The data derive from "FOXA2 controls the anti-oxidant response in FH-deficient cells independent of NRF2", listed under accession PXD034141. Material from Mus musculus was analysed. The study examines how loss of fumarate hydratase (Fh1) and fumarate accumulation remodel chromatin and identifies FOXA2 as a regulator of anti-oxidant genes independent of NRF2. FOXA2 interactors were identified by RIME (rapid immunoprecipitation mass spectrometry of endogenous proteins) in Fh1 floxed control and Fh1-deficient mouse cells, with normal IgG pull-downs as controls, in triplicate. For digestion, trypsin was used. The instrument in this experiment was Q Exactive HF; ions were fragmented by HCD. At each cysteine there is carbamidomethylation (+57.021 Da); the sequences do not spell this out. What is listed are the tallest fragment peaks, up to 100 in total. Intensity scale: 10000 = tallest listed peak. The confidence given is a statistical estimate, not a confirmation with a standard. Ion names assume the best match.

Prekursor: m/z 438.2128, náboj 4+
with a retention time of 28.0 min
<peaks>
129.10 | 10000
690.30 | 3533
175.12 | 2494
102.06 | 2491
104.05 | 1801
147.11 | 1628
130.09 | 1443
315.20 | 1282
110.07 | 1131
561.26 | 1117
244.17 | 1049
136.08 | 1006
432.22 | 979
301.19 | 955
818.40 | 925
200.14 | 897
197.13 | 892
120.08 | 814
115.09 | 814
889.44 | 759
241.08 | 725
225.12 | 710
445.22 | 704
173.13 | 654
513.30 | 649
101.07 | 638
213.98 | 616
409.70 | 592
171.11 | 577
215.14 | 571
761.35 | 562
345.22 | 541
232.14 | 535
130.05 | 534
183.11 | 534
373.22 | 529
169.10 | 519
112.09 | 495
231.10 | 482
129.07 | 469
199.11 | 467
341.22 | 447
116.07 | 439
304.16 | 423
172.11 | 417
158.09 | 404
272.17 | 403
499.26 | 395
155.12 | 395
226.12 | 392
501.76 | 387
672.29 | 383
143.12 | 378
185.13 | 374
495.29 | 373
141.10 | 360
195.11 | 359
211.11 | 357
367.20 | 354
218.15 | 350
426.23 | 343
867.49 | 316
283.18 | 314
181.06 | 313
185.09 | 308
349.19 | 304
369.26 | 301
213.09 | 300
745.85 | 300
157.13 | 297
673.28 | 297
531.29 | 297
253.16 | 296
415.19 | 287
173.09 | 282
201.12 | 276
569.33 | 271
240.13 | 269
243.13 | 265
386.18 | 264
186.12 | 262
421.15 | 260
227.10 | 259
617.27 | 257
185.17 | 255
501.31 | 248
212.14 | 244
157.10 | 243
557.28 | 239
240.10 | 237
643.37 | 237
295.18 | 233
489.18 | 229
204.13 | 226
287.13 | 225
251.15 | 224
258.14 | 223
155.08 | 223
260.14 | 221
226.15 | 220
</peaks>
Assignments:
m/z 175.12: y1 +R
m/z 304.16: y2 +E
m/z 432.22: y3 +Q
m/z 561.26: y4 +E
m/z 690.30: y5 +E
m/z 818.40: y6 +K
m/z 409.70: y6²⁺
m/z 889.44: y7 +A
m/z 445.22: y7²⁺
m/z 501.76: y8²⁺ +L
m/z 745.85: y12²⁺
m/z 260.14: b2 +MK
m/z 158.09: y1-NH3
m/z 287.13: y2-NH3
m/z 415.19: y3-NH3
m/z 672.29: y5-H2O
m/z 673.28: y5-NH3
m/z 557.28: y9-H2O²⁺
m/z 489.18: int. TEEE
m/z 101.07: imm. Q
m/z 102.06: imm. E
m/z 104.05: imm. M
m/z 112.09: imm. R-NH3
Proposed peptide: MKTEEELAKEEQER (confidence 99%)
Molecular formula: C71H120N20O29S
Calculated monoisotopic mass: 1748.8251 Da
Mass error: -1.7 ppm
Source protein: Nucleolar protein 14 (Nop14, Q8R3N1)
Location: 270-283
Protein's organism: Mus musculus
Neutral mass: 1748.822 Da
Residues whose order the peaks leave open: M1-K2, T3-E6